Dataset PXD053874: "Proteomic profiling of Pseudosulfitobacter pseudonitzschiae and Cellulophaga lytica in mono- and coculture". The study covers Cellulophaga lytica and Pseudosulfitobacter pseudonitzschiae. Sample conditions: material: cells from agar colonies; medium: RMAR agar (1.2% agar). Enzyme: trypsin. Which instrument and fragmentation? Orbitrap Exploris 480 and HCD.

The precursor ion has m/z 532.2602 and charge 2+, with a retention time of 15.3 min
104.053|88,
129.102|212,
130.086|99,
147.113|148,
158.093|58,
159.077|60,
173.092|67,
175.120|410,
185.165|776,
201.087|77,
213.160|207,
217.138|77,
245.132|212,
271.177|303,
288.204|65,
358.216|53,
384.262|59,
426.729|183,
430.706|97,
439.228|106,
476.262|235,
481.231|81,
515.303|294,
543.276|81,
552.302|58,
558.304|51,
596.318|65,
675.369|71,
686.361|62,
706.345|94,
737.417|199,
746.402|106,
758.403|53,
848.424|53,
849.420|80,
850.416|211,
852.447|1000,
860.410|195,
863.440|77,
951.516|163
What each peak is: 147.113: y(1) | 863.440: y(8) | 201.087: b(2) | 543.276: b(6) | 129.102: y(1)-H2O | 130.086: y(1)-NH3 | 173.092: a(2) | 104.053: Imm-M
Match: AEASIADMQK (prob. 90%)
PTMs: none
Monoisotopic mass: 1062.5016 Da
Precursor error: +4.0 ppm
Bond coverage: 3 of 9
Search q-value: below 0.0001
Species: Cellulophaga lytica